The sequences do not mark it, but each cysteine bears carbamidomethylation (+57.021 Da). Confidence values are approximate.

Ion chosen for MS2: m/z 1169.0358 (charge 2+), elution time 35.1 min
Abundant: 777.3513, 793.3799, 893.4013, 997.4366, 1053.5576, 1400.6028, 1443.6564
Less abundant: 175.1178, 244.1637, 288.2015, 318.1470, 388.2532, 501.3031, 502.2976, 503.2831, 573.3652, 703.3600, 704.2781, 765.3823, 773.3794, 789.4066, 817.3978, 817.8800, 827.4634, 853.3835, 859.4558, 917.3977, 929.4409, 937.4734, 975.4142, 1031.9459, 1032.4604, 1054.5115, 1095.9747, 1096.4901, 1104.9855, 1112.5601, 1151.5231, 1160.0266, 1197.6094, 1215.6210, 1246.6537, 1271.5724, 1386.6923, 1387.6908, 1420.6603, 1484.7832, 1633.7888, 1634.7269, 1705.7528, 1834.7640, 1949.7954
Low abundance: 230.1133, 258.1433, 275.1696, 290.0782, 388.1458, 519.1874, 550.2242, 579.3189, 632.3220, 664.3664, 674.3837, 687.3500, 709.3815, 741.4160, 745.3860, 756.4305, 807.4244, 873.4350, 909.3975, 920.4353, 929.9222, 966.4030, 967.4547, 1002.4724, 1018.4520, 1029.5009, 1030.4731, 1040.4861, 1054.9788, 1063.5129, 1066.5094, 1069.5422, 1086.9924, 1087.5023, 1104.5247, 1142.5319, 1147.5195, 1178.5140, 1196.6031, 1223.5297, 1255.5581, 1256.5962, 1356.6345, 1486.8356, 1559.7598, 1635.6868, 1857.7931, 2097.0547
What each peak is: 275.1696 (y(2) +QK); 388.2532 (y(3) +L); 503.2831 (y(4) +D); 632.3220 (y(5) +E); 703.3600 (y(6) +A); 937.4734 (y(8) +PH); 1066.5094 (y(9) +E); 1420.6603 (y(12) +PQE); 1633.7888 (y(14) +GR); 817.3978 (y(14)^2+); 967.4547 (y(17)^2+ +GQD); 230.1133 (b(2) +TQ); 704.2781 (b(7)); 917.3977 (b(9) +GR); 1142.5319 (b(11) +PQ); 1271.5724 (b(12) +E); 1400.6028 (b(13) +E); 1634.7269 (b(15) +PH); 1705.7528 (b(16) +A); 853.3835 (b(16)^2+); 1834.7640 (b(17) +E); 1949.7954 (b(18) +D); 975.4142 (b(18)^2+); 1031.9459 (b(19)^2+ +L); 1095.9747 (b(20)^2+ +Q); 258.1433 (y(2)-NH3); 920.4353 (y(8)-NH3); 1178.5140 (y(10)-NH3); 1559.7598 (y(13)-NH3); 929.9222 (y(16)-H2O^2+); 1002.4724 (y(18)-NH3^2+); 997.4366 (b(10)-NH3); 909.3975 (b(17)-NH3^2+); 966.4030 (b(18)-H2O^2+); 1086.9924 (b(20)-H2O^2+); 1160.0266 (precursor-H2O^2+); 388.1458 (SGQD internal); 550.2242 (PHAED internal); 1087.5023 (b(20)-H2O^2+ isotope)
Suggested sequence: TQSSGQDGRPQEEPHAEDLQK
Assignment confidence: 0.99
Modifications: none
Calculated mass: 2336.0629 Da
Intensity explained: 38%
Backbone bonds with an ion: 13 of 20
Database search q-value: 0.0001
Protein: Phosphatidylinositol 4-phosphate 5-kinase type-1 gamma (Pip5k1c, O70161)
Position in protein: 552-572
Taxon: Mus musculus
Residues whose order the peaks leave open: T1-Q2, G5-D7, G8-R9, P10-Q11, P14-H15

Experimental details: Organism: Mus musculus. Digest: trypsin. Spectra were acquired by HCD fragmentation; the instrument was Q Exactive Plus.